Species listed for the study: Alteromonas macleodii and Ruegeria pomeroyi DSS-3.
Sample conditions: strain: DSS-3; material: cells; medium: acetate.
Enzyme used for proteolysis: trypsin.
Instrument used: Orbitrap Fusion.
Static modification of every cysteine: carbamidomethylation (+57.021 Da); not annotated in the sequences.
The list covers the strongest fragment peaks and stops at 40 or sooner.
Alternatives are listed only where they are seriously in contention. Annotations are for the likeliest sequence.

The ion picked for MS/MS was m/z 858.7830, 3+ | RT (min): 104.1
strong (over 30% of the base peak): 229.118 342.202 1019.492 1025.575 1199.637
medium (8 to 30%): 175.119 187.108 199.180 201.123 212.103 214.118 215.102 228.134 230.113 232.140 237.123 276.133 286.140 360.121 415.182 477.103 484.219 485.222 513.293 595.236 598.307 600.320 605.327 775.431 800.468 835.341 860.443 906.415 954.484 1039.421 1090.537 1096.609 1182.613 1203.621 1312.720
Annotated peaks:
ion	m/z
y3-NH3++	187.11
a2	201.12
b2	229.12
b3	342.20
y11++	600.32
y5	605.33
y7	775.43
y11-NH3	1182.61
y11	1199.64
y12	1312.72
Ranking: {"LDLINVSYDTQIPNNVGLSQDKK": 0.90}
Theoretical neutral mass: 2573.3337 Da
Mass error: -2.5 ppm
Share of listed intensity explained: 36%
Backbone bonds with an ion: 6 of 22
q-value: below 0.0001
Protein: Benzoyl-CoA oxygenase, B subunit (boxB, Q5LM63)
Species: Ruegeria pomeroyi
Order not shown by the fragments: L1-D2, I4-Q11, P13-V16, G17-L18, S19-K23